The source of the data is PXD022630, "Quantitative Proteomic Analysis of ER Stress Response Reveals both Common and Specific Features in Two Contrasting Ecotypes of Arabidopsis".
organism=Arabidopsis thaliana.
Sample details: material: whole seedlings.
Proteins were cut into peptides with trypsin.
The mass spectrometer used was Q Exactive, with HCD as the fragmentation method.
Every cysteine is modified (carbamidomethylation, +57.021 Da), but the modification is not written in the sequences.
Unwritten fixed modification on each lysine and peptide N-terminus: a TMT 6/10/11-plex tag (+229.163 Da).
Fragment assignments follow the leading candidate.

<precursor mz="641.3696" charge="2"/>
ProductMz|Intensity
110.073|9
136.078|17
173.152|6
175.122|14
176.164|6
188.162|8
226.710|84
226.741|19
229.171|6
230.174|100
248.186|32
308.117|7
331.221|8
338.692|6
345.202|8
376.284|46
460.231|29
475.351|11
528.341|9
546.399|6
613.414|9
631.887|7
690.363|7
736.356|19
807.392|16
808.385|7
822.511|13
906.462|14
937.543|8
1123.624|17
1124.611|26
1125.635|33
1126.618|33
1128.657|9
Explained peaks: 376.284: y1 +K | 475.351: y2 +V | 546.399: y3 +A | 822.511: y5 +FE | 937.543: y6 +D | 345.202: b1 +D | 460.231: b2 +D | 736.356: b4 +FE | 807.392: b5 +A | 906.462: b6 +V | 230.174: whole tag | 808.385: b5 M+1
Peptide: DDFEAVK - 0.99
Elemental formula: C52[13C]8H94N10[15N]2O18; Precursor mass error: +17.8 ppm; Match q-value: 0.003